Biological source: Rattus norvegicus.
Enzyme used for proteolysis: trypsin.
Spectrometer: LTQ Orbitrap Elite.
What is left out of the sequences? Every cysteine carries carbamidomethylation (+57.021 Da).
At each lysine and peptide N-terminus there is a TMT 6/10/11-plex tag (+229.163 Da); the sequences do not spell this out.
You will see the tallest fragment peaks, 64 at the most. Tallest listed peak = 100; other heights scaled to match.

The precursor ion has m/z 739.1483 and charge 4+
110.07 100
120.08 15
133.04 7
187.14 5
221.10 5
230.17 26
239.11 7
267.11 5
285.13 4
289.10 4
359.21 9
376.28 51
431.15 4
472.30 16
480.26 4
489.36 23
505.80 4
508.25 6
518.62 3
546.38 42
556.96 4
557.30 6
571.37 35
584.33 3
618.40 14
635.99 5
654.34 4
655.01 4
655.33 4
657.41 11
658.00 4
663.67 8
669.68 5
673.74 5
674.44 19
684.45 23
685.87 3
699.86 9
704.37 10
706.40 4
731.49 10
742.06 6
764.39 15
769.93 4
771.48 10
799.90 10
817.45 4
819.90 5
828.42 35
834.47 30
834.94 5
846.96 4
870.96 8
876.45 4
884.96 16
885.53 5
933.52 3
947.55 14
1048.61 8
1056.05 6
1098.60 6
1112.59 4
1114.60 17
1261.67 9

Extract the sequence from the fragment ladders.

Charge 4+ and m/z 739.1483 put the neutral mass of the precursor at 2952.564 Da.

y ions in order from the C-terminus, measured from water plus a proton (19.018):
y1 376.28: +357.26 = K(+229.16)
y2 489.36: +113.08 = L/I
y3 546.38: +57.02 = G
y4 674.44: +128.06 = Q
y5 834.47: +160.03 = C(+57.02)
y6 947.55: +113.08 = L/I
y7 1048.61: +101.06 = T
Subtracting the last y ion from MH+: 1904.96 = unidentified residues

For the b series, read from the N-terminus and start from a proton (1.007):
b1 359.21: +358.20 = E with the terminal +229.16
b2 472.30: +113.09 = L/I
b3 571.37: +99.07 = V
b4 684.45: +113.08 = L/I
b5 771.48: +87.03 = S
b6 885.53: +114.05 = N
b8 1114.60: +229.07 = a mass that would fit D + N
b9 1261.67: +147.07 = F

From b 1261.67, y 1048.61 and the neutral mass: 644.30 = unidentified residues

Sequence with mass gaps: ELVLSN[229.07]F[644.30]TLCQGLK. Mass does not tell L from I, so L stands for either.

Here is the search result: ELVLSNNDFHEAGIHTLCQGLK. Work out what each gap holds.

229.07 Da is ND, whose residues add up to 229.070.
644.30 Da is HEAGIH, whose residues add up to 644.303.
The whole peptide comes to 2952.553 Da, against 2952.564 measured.

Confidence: 0.99
Marked peaks:
immonium H: 110.07
immonium F: 120.08
immonium C(cam): 133.04
internal-HT-H2O: 221.10
whole tag: 230.17
internal-HT: 239.11
internal-HE: 267.11
internal-FH: 285.13
internal-CQ: 289.10
b1: 359.21
y1: 376.28
internal-SNND: 431.15
b2: 472.30
y2: 489.36
y3: 546.38
b3: 571.37
y8-H2O^2: 584.33
b15^3: 635.99
y4-NH3: 657.41
b16^3: 669.68
y4: 674.44
b4: 684.45
b10^2: 699.86
b11^2: 764.39
b5: 771.48
b12^2: 799.90
y5-NH3: 817.45
b13-NH3^2: 819.90
b13^2: 828.42
y5: 834.47
y13^2: 846.96
b14-NH3^2: 876.45
b14^2: 884.96
b6: 885.53
y6: 947.55
y7: 1048.61
b8: 1114.60
b9: 1261.67